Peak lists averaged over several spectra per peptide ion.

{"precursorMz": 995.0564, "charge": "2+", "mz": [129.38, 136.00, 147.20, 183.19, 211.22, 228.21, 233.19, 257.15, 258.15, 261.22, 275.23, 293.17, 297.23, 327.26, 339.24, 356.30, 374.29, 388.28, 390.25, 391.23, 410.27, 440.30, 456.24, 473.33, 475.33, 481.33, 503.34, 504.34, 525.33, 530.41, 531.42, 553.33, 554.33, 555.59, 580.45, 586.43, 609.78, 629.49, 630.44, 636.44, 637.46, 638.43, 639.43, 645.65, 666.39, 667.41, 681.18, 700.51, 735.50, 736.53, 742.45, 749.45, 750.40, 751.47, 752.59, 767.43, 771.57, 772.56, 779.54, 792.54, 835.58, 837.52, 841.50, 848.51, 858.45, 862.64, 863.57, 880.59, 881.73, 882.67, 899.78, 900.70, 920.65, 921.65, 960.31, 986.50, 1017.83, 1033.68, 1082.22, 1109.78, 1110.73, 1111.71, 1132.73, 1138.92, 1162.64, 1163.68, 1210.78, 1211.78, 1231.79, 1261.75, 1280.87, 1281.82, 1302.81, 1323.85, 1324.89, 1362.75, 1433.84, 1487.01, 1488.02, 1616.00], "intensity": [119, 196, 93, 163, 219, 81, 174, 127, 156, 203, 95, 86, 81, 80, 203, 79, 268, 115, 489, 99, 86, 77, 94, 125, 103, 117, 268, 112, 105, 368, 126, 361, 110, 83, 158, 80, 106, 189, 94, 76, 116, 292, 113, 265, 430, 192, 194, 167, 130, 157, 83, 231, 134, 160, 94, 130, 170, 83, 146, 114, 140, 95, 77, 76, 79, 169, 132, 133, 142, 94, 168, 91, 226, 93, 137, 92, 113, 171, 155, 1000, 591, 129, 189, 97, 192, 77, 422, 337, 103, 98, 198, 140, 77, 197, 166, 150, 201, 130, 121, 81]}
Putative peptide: IPYEYLTPLQAAVGVVQK
How sure: 99%
Elemental formula: C94H149N21O26; Theoretical neutral mass: 1988.0983 Da; Intensity explained: 45%
Fragment matches:
y1: 147.20
y2: 275.23
y4: 473.33
y5: 530.41
y6: 629.49
y7: 700.51
y8: 771.57
y11: 1109.78
y11++: 555.59
y12: 1210.78
y13: 1323.85
y14: 1487.01
y15: 1616.00
b2: 211.22
b4: 503.34
b5: 666.39
b6: 779.54
b7: 880.59
a2: 183.19
a4: 475.33
a5: 638.43
a6: 751.47
a11: 1261.75
b3 or y3: 374.29
immonium Y: 136.00
b4 M+1: 504.34
y5 M+1: 531.42
y6 M+1: 630.44
b5 M+1: 667.41
y8 M+1: 772.56
y11 M+1: 1110.73
y12 M+1: 1211.78
y13 M+1: 1324.89
y14 M+1: 1488.02

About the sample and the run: The biological source of the sample is Zea mays. The fragments were produced by HCD. Fragments were measured at unit resolution, so match them within 0.5 m/z.